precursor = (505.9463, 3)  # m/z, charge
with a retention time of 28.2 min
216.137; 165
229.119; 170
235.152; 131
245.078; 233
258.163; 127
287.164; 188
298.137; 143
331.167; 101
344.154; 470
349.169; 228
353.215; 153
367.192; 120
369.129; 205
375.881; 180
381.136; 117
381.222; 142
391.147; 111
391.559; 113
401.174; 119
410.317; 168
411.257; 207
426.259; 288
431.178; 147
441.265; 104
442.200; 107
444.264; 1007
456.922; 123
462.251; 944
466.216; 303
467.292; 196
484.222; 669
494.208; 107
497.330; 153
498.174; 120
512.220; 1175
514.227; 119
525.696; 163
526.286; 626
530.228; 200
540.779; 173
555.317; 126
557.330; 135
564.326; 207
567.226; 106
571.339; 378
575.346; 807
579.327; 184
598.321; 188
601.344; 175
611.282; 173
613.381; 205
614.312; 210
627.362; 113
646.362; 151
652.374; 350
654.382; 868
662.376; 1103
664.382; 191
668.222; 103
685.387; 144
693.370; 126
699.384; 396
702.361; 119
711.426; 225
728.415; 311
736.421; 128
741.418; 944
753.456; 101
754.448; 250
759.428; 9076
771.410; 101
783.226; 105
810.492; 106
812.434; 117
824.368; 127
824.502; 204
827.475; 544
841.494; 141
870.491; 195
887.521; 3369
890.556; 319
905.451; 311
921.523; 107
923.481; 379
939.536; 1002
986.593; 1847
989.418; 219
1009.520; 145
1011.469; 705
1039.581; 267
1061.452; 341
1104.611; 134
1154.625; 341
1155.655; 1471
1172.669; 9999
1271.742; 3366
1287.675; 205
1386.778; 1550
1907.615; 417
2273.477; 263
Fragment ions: 216.137 y2-H2O, 229.119 internal LD, 245.078 b2, 331.167 y3-H2O, 349.169 y3, 444.264 y8++, 462.251 y4, 512.220 b4-H2O, 526.286 internal PSLLD, 530.228 b4, 557.330 y5-H2O, 575.346 y5, 611.282 b5-H2O, 627.362 y11-H2O++, 662.376 y6, 741.418 y7-H2O, 759.428 y7, 870.491 y8-NH3, 887.521 y8, 986.593 y9, 1155.655 y10-NH3, 1172.669 y10, 1271.742 y11, 1386.778 y12
ID: EDVWVKPSLLDSK
Certainty: highly likely, 90%
Other candidates: none close
Modifications: none | Elemental formula: C69H110N16O22 | Mass error: +12.5 ppm | Share of listed intensity explained: 69% | Bonds covered: 10 of 12 | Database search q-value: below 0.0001 | Neutral mass: 1514.817 Da

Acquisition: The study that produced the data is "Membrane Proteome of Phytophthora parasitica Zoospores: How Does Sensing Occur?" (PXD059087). organism=Phytophthora nicotianae. Sample conditions: material: zoospore flagella membrane fraction; time: zoospore stage; medium: V8 liquid medium, then 2% water agar for 7 days, zoospores released in water; extract: membrane-enriched (Mem-PER), SDS-PAGE gel band in-gel tryptic digest. Digestion was done with trypsin. Source instrument: timsTOF Pro.